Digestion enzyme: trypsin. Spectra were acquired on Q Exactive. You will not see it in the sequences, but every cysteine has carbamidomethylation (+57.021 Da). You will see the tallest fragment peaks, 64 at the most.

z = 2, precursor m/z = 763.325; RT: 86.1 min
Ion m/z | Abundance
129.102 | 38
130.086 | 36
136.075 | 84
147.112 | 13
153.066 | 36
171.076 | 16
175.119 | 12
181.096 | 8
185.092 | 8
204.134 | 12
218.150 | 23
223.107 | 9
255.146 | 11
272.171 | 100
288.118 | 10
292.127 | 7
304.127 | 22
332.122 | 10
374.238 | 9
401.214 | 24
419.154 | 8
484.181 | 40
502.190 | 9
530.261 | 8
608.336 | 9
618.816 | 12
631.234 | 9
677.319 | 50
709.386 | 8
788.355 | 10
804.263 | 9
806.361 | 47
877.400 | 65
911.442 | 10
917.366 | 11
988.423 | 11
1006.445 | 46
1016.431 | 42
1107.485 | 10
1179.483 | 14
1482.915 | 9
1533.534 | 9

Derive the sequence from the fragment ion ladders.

Precursor m/z = 763.325, charge = 2+, neutral mass = 1524.635 Da.

y ladder, starting at 19.018 for water plus a proton, read from the C-terminus:
y1 175.119: +156.101 = R
y2 272.171: +97.052 = P
y3 401.214: +129.043 = E
y4 530.261: +129.047 = E
y5 677.319: +147.058 = F
y6 806.361: +129.042 = E
y7 877.400: +71.039 = A
y8 1006.445: +129.045 = E
y9 1107.485: +101.040 = T
Step from the last y ion to MH+: 418.16 = a gap of unknown composition

The b series is read from the N-terminus and starts from a proton (1.007):
b(n) 332.122: +331.115 = a gap of unknown composition
b(n) 419.154: +87.032 = S

These steps get as far as [331.115]STEAEFEEPR, leaving the gaps open.

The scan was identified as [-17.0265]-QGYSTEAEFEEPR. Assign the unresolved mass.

[-17.0265]-QGY weighs 331.117, for the gap of 331.115.
Total: 1524.637 Da calculated, 1524.635 Da from the precursor.

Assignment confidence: firm, 99%
Matched peaks:
mz,ion
272.171,y2+
136.075,Y immonium
877.400,y7+
677.319,y5+
806.361,y6+
1006.445,y8+
401.214,y3+
304.127,a3+
175.119,y1+
988.423,y8-H2O+
255.146,y2-NH3+
1107.485,y9+
788.355,y6-H2O+
332.122,b3+
502.190,b5-H2O+
631.234,b6-H2O+
419.154,b4+
530.261,y4+